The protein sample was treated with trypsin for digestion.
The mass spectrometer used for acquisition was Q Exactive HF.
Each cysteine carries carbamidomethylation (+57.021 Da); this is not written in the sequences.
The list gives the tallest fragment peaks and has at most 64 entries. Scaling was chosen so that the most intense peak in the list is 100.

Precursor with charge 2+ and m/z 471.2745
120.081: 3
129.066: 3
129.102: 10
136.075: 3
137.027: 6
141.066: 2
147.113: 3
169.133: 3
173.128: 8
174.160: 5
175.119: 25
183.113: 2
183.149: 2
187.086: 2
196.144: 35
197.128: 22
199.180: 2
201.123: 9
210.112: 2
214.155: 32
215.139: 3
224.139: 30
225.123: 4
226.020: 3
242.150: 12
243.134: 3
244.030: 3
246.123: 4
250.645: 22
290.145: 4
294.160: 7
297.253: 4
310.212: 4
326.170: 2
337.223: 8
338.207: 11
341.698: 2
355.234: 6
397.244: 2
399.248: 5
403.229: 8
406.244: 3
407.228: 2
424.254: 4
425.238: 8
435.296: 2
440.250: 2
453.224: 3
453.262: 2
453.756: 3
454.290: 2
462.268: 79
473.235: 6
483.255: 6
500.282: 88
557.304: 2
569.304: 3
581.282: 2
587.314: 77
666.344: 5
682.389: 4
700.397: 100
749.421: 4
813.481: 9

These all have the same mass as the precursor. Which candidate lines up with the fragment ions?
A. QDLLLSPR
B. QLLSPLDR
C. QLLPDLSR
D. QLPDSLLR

Choice B (QLLSPLDR). Count of matched b and y ions: 2 for A, 11 for B, 7 for C and 4 for D.

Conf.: high, 99%
Peak identities: 173.128 = internal LS-CO, 175.119 = y1, 183.113 = internal LS-H2O, 201.123 = internal LS, 214.155 = a2, 224.139 = b2-H2O, 225.123 = b2-NH3, 242.150 = b2, 250.645 = y4²⁺, 290.145 = y2, 294.160 = y5²⁺, 326.170 = internal PLD, 337.223 = b3-H2O, 338.207 = b3-NH3, 341.698 = y6-H2O²⁺, 355.234 = b3, 403.229 = y3, 424.254 = b4-H2O, 425.238 = b4-NH3, 462.268 = prec-H2O²⁺, 483.255 = y4-NH3, 500.282 = y4, 569.304 = y5-H2O, 587.314 = y5, 682.389 = y6-H2O, 700.397 = y6, 749.421 = b7-H2O, 813.481 = y7